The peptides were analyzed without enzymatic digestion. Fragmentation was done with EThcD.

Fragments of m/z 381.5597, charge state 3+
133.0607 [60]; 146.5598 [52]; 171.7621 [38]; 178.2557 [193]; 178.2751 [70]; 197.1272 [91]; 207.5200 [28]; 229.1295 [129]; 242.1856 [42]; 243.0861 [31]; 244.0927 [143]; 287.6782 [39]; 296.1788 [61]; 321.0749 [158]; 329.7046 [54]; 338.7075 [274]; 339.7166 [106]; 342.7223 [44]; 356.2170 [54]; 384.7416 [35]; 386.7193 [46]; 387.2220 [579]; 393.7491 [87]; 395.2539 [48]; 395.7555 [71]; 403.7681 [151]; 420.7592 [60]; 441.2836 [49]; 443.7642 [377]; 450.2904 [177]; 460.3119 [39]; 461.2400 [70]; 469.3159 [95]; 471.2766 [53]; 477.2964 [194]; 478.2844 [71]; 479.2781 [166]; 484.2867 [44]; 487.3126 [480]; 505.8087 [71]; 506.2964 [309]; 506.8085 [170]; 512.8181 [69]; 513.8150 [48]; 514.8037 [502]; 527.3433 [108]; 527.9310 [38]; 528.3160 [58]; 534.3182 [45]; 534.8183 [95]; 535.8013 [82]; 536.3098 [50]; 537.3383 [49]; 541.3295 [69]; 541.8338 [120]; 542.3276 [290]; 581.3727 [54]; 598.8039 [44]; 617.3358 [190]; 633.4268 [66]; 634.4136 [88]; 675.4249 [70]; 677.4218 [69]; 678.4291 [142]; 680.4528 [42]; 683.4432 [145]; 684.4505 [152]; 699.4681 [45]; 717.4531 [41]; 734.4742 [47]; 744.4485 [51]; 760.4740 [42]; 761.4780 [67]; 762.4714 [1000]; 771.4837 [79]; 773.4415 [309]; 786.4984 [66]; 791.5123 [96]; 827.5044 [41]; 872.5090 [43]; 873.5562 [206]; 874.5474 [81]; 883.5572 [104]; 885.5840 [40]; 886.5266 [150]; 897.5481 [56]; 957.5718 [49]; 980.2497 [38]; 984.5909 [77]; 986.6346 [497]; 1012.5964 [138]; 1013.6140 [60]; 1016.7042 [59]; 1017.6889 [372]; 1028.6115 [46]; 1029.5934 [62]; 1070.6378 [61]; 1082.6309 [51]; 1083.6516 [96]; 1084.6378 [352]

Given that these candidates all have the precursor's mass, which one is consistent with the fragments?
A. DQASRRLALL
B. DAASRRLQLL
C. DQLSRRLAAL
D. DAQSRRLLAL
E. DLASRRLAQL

C; DQLSRRLAAL.

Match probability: 0.99
Peak annotations:
133.0607  c1
244.0927  b2
384.7416  y7-H2O++
387.2220  c6++
393.7491  y7++
441.2836  y8-H2O++
443.7642  c7++
450.2904  y8++
461.2400  c4
479.2781  c8++
505.8087  y9-NH3++
506.2964  b9++
514.8037  c9++
527.3433  z5
617.3358  c5
683.4432  z6
684.4505  z6+H
699.4681  y6
771.4837  z7+H
773.4415  c6
786.4984  y7
883.5572  z8
886.5266  c7
957.5718  c8
1028.6115  c9